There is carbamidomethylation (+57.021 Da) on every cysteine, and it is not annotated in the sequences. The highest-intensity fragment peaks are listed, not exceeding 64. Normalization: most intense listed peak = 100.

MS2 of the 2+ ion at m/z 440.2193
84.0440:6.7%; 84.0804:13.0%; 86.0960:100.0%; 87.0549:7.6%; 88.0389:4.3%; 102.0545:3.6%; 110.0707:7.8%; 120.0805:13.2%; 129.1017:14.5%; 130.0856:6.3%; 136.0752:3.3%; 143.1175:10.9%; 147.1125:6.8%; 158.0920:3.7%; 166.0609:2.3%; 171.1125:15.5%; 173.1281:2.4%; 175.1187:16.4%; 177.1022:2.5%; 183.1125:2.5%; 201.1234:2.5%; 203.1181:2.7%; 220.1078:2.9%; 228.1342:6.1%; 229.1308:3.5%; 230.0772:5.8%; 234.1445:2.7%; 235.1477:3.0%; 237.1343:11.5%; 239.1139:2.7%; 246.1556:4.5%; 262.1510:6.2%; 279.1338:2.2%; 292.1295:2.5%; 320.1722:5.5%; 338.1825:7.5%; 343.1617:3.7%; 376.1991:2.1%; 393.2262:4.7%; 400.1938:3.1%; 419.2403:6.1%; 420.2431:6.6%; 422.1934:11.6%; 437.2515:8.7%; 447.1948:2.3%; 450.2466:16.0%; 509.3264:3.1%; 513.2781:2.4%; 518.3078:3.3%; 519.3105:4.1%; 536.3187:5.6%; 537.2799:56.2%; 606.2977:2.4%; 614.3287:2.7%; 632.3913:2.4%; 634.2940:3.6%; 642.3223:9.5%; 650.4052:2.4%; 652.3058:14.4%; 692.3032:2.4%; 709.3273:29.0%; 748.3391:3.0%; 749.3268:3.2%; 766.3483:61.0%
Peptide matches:
1. LGGN[Deamidated]SGFAR | high, 99%
Modifications: deamidation on N4
Molecular formula: C37H58N12O13
Calculated mass: 878.4246 Da
Mass error: -0.7 ppm
Matched intensity: 64%
Bonds covered: 8 of 8
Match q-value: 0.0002
Source protein: Saccharopine dehydrogenase NADP binding domain-containing protein (KIW84_074118, A0A9D4VRV3)
Protein's organism: Pisum sativum
Neutral mass: 878.424 Da
Order not fixed by the main ion series: none
Peak identities:
175.1187: y1
246.1556: y2
393.2262: y3
450.2466: y4
537.2799: y5
652.3058: y6
709.3273: y7
766.3483: y8
171.1125: b2
228.1342: b3
343.1617: b4
158.0920: y1-NH3
229.1308: y2-NH3
376.1991: y3-NH3
692.3032: y7-NH3
748.3391: y8-H2O
749.3268: y8-NH3
143.1175: a2
230.0772: int(GGN[Deamidated])
292.1295: int(SGF)
86.0960: immonium L/I
120.0805: immonium F

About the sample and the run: The sample analysed here came from Lathyrus oleraceus. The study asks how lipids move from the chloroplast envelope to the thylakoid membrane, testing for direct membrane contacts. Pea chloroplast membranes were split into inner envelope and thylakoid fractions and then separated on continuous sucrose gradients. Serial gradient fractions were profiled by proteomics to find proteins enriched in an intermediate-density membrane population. Sample details: material: chloroplast membrane fraction; extract: sucrose gradient membrane fraction, in-gel tryptic digest. The proteins were cleaved with trypsin. Instrument | Orbitrap Eclipse.